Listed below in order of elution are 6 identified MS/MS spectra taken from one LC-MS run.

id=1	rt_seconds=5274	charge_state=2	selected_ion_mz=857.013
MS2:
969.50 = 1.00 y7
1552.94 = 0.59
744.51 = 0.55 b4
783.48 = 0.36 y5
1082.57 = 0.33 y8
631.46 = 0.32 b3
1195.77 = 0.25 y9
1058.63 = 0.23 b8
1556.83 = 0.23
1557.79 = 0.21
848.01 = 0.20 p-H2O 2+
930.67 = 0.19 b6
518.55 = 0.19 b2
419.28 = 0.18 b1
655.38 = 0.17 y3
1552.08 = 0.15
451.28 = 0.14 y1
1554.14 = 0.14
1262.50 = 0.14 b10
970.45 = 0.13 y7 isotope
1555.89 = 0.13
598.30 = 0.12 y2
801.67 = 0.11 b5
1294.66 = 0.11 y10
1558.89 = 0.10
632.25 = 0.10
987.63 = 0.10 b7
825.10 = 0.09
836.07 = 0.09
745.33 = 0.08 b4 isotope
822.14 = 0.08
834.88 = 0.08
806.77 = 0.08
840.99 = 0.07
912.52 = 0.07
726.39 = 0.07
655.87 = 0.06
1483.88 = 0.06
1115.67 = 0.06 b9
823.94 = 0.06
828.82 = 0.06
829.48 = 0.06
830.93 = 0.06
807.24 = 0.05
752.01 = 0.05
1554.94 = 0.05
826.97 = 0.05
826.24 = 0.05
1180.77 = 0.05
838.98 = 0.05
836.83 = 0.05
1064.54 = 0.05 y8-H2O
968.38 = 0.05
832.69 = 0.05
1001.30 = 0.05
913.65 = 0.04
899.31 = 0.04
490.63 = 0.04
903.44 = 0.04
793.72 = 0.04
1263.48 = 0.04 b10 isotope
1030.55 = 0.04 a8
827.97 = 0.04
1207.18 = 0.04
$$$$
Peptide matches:
1. (tmtpro)-NVLIGEGAGFK(tmtpro) (99%)
Formula: C66[13C]14H131N15[15N]4O21
Calculated monoisotopic mass: 1712.0118 Da
Share of listed intensity explained: 60%
Taxon: Mus musculus
Measured neutral mass: 1712.011 Da

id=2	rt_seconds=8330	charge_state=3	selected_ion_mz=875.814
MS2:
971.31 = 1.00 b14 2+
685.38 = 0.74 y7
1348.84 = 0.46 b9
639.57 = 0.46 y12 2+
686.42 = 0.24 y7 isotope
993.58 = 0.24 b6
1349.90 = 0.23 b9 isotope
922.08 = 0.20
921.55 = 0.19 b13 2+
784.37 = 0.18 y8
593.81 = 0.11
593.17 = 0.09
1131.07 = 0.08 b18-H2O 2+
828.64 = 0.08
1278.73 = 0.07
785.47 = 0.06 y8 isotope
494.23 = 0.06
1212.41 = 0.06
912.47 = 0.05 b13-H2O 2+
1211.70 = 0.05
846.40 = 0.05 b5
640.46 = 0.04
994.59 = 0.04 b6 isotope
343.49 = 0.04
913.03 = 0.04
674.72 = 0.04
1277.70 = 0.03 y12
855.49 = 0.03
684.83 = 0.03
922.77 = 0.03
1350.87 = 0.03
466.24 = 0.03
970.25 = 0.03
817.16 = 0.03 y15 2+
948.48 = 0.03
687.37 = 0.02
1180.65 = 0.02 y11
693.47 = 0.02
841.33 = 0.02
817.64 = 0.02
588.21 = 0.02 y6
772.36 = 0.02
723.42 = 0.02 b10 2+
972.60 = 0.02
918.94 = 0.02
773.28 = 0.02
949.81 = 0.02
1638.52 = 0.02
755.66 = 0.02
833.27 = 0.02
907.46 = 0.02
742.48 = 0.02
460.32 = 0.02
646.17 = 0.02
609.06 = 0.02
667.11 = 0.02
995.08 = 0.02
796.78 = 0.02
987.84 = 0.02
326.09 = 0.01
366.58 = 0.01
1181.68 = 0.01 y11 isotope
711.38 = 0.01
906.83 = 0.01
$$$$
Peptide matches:
1. (tmtpro)-LLLSDFPEEPPLWVPPSGTAR (90%)
Formula: C117[13C]7H190N26[15N]2O34
Calculated monoisotopic mass: 2624.4175 Da
Share of listed intensity explained: 73%
Measured neutral mass: 2624.420 Da

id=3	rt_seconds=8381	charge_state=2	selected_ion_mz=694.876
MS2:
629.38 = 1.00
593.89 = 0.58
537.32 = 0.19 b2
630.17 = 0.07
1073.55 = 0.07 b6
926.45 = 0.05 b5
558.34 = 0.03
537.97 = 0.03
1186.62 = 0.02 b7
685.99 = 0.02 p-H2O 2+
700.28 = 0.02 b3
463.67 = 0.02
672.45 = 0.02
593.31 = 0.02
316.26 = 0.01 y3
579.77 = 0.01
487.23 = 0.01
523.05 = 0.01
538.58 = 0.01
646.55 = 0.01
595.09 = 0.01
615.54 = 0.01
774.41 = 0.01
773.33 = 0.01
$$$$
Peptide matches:
1. (tmtpro)-TMYPEFLAL (90%)
Formula: C60[13C]7H102N10[15N]2O17S
Calculated monoisotopic mass: 1387.7382 Da
Share of listed intensity explained: 17%
Taxon: Mus musculus
Measured neutral mass: 1387.737 Da

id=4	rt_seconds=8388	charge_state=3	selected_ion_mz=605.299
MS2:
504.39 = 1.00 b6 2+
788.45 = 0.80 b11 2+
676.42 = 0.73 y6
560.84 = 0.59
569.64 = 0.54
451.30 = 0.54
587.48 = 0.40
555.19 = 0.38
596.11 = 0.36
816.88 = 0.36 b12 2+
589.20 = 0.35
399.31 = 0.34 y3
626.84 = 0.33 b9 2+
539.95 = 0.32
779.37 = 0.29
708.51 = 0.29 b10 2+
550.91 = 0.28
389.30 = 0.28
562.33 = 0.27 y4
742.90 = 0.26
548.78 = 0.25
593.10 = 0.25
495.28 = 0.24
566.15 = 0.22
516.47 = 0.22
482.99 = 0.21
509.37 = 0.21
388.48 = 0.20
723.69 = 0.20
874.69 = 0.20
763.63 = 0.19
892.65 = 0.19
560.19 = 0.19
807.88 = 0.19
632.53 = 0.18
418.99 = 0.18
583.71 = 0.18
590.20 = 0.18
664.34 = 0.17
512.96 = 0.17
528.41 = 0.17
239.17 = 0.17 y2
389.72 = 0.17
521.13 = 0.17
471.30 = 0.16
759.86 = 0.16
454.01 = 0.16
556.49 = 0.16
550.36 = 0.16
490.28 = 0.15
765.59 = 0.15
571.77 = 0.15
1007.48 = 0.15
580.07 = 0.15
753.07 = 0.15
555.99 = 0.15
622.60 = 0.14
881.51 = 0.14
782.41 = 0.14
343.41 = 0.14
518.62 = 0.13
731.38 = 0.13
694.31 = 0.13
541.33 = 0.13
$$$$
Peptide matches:
1. (tmtpro)-VFIIETMGGYC(cam)GY (90%)
Formula: C77[13C]7H125N15[15N]2O23S2
Calculated monoisotopic mass: 1812.8751 Da
Share of listed intensity explained: 26%
Measured neutral mass: 1812.875 Da

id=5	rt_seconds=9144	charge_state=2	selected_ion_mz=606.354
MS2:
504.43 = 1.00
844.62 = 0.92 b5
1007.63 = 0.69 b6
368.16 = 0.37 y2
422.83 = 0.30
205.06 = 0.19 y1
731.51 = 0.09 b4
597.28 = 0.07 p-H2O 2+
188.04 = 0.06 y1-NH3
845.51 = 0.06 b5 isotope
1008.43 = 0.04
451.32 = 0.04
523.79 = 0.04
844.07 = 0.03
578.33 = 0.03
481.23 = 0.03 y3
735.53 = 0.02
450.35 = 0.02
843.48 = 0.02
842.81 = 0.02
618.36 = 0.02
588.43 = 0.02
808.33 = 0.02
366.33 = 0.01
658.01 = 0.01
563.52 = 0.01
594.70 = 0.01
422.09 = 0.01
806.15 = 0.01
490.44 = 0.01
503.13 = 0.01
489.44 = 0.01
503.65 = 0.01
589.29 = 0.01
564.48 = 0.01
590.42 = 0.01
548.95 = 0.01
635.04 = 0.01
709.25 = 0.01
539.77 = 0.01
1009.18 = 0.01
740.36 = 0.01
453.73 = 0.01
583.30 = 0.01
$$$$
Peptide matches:
1. (tmtpro)-VVDLLYW (99%)
Formula: C54[13C]7H91N9[15N]2O14
Calculated monoisotopic mass: 1210.6923 Da
Share of listed intensity explained: 57%
Taxon: Mus musculus
Measured neutral mass: 1210.693 Da

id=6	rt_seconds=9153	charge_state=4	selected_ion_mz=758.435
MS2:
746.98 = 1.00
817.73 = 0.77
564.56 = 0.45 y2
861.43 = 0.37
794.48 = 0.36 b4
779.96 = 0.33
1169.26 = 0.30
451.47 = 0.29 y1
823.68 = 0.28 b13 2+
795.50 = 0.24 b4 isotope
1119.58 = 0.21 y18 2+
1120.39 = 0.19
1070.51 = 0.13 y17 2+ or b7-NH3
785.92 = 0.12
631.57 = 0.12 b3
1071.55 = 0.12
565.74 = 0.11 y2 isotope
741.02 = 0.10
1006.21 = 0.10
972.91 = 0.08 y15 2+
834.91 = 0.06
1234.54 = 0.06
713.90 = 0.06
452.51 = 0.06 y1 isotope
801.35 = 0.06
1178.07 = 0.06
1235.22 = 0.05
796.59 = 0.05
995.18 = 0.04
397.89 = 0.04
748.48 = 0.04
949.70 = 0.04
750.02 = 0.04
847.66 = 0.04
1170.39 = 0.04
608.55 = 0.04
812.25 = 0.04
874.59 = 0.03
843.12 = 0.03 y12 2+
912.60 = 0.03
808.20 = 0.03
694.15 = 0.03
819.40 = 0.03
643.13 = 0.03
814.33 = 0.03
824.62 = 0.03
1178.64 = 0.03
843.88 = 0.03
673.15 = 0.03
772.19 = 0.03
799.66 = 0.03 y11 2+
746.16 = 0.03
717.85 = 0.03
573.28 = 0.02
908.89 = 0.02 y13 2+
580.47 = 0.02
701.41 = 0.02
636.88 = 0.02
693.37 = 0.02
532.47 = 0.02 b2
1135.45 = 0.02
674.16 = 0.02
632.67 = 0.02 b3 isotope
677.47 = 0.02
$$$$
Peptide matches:
1. (tmtpro)-VQVYPPVGAMSVLTQLQESLLK(tmtpro) + a sodium ion in place of a proton (+21.982 Da) (site open) (90%)
Taxon: Mus musculus
Measured neutral mass: 3029.711 Da

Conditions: The material is from Mus musculus. Proteomics part of a multi-omics study of retinal aging across nine genetically diverse mouse strains (C57BL/6J, 129S1/SvImJ, NZO/HlLtJ, WSB/EiJ, CAST/EiJ, PWK/PhJ, NOD/ShiLtJ, A/J, BALB/cJ) at 4, 12 and 18+ months in both sexes. Retinal samples were randomized into TMTpro 16-plex multiplexes with a pooled carrier channel, so each run mixes strains and ages. Experimental condition: material: retina; mixed conditions: nine mouse strains at 4, 12 and 18 months, both sexes, plus pooled carrier channel. Cleaved with trypsin. Fragment spectra were generated by CID and measured on Orbitrap Eclipse. MS2 resolution: low (0.5 m/z tolerance).